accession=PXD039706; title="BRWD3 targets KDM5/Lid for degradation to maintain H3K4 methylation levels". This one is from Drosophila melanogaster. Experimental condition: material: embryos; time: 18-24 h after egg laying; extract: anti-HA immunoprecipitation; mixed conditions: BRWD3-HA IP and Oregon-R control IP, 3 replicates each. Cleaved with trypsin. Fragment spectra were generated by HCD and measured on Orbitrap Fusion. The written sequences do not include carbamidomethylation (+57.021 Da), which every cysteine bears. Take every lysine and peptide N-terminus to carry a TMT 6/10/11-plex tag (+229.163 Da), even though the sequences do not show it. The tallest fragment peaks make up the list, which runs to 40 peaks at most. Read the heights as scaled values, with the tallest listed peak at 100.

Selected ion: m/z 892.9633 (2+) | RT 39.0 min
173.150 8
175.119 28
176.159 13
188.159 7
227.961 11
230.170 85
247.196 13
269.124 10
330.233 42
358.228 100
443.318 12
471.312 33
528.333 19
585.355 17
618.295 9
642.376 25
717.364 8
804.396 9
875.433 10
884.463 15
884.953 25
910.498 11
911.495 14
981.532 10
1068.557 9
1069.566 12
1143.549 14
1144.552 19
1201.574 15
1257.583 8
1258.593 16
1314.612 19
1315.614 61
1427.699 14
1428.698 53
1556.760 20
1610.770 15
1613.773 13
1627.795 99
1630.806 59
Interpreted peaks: y1 175.119, y6 618.295, y7 717.364, y8 804.396, y9 875.433, y12 1143.549, y14 1257.583, y15 1314.612, y16 1427.699, b1 358.228, b2 471.312, b3 528.333, b4 585.355, b5 642.376, b8 910.498, b9 981.532, b10 1068.557, a1 330.233, a2 443.318, int(PGN) 269.124, intact tag 230.170, y12+i 1144.552
Peptide: QLGGGPGNASVGNSGQR
Probability: 99%
Other candidates: none close
Mods: only the fixed ones
Molecular formula: C69[13C]4H122N25[15N]O26
Mass error: -0.4 ppm
Intensity explained: 52%
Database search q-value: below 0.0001
Neutral mass: 1783.912 Da
Residues whose order the peaks leave open: P6-N8, G12-Q16